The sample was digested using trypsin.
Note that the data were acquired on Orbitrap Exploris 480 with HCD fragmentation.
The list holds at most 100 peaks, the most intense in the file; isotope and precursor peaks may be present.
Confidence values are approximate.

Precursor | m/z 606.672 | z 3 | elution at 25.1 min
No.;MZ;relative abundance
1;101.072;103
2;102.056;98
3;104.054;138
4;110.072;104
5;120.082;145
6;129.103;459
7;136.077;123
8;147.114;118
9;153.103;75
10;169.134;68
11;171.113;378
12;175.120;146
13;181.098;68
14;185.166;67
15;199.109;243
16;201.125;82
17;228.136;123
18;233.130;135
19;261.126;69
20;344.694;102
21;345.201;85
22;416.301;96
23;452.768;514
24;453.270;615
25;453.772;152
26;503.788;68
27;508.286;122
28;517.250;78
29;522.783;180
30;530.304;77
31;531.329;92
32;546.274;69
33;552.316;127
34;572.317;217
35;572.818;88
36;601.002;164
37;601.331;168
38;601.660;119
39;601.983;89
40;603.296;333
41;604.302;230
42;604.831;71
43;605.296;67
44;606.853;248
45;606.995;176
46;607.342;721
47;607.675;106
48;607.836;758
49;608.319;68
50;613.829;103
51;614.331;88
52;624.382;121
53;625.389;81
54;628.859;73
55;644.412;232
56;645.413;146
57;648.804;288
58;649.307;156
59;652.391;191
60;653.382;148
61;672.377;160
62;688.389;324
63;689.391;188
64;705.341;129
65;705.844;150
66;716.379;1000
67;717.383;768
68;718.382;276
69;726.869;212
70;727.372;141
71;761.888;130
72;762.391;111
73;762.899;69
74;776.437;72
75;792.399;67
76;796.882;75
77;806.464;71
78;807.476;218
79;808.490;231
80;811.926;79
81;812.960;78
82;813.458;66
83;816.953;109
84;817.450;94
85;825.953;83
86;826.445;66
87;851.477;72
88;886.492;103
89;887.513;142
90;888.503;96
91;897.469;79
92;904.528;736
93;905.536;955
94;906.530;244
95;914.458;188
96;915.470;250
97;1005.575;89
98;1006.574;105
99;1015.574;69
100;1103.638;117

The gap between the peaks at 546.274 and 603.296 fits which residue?
The peaks are 57.022 apart, matching glycine (G) with residue mass 57.021.

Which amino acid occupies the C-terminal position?
The residue is lysine (K).

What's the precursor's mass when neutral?
Mass (neutral) 1816.994 Da, computed as (m/z − 1.00728) × 3.

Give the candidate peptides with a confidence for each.
M(ox)RIEGIPTPYLDRLK
Match confidence: 99%

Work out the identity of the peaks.
y1 147.11
y3 416.30
y4 531.33
y5 644.41
y6 807.48
y7 904.53
y7²⁺ 452.77
y8 1005.58
b4 546.27
b5 603.30
b6 716.38
y1-H2O 129.10
a6 688.39
precursor-NH3³⁺ 601.00
Imm-E 102.06
Imm-M 104.05
Imm-Y 136.08
b5 isotope 604.30
y5 isotope 645.41
a6 isotope 689.39
b6 isotope 717.38
b6 2nd isotope 718.38
y8 isotope 1006.57

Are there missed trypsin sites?
Cleavage did not occur after R2 and R13; the total is 2.

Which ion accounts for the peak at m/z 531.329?
The peak at m/z 531.329 is y4: the last 4 residues (DRLK), charge 1+.